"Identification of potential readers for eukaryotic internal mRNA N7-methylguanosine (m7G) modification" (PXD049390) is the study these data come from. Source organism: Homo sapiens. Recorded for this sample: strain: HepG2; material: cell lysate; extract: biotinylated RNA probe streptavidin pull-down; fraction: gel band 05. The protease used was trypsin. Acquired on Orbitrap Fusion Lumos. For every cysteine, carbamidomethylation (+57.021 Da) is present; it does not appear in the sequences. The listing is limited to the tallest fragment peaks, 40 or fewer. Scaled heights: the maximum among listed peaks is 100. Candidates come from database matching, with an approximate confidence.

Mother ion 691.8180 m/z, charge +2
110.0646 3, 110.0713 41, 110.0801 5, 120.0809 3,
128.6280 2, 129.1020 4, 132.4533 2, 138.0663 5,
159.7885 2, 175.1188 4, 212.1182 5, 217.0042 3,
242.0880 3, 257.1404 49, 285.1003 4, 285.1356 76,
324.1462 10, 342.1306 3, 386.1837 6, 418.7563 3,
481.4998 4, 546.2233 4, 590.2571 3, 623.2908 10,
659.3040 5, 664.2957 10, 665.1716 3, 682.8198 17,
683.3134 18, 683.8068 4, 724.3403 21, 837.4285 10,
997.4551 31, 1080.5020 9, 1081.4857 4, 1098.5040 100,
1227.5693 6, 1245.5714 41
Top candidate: HFTCLTYNNGR (confident)
Modified residues: only the fixed ones
Elemental formula: C59H87N19O18S
Monoisotopic mass: 1381.6197 Da
Mass error: +1.2 ppm
Explained intensity: 81%
Bond coverage: 7 of 10
Protein: DNA-directed RNA polymerase I subunit RPA49 (POLR1E, Q9GZS1)
Measured neutral mass: 1381.621 Da
Labelled peaks:
1098.5040: y9
285.1356: b2
257.1404: a2
1245.5714: y10
110.0713: imm H
997.4551: y8
724.3403: y6
682.8198: precursor-H2O++
623.2908: y5
837.4285: y7
1080.5020: y9-H2O
386.1837: b3
1227.5693: y10-H2O
659.3040: b5
1081.4857: y9-NH3
175.1188: y1
120.0809: imm F